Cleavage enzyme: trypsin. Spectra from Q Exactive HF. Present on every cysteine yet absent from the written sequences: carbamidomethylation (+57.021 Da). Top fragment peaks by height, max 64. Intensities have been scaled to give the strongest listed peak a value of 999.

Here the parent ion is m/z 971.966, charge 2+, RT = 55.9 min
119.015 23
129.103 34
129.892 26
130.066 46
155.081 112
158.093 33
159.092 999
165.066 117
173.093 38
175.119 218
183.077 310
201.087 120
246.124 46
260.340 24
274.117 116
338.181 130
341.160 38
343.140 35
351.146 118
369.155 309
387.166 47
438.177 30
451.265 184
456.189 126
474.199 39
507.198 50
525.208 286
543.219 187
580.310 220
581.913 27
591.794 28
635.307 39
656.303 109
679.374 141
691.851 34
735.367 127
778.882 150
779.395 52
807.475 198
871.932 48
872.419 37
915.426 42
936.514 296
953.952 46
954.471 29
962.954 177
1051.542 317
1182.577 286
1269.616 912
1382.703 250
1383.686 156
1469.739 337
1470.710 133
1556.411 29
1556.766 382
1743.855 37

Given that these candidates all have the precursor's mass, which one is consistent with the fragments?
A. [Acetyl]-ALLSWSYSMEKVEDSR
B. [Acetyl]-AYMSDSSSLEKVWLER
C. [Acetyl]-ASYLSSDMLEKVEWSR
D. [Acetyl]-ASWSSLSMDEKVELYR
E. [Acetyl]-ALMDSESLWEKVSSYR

Answer: D
b and y ions that find a matching peak: 2 for A, 2 for B, 4 for C, 23 for D and 5 for E.

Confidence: probable
Marked peaks: {"immonium W": 159.092, "y10": 1269.616, "y13": 1556.766, "y12": 1469.739, "y8": 1051.542, "b2-H2O": 183.077, "b3-H2O": 369.155, "y7": 936.514, "y9": 1182.577, "y11": 1382.703, "y4": 580.310, "y1": 175.119, "y6": 807.475, "b5-H2O": 543.219, "y3": 451.265, "prec-H2O++": 962.954, "y13++": 778.882, "y5": 679.374, "y2": 338.181, "y12++": 735.367, "b4-H2O": 456.189, "b2": 201.087, "int. SW": 274.117, "b6-H2O": 656.303, "y14++": 871.932, "b3": 387.166, "int. SW-CO": 246.124, "y15++": 915.426, "b4": 474.199, "y10++": 635.307, "a2": 173.093, "y11++": 691.851, "y1-NH3": 158.093, "y9++": 591.794}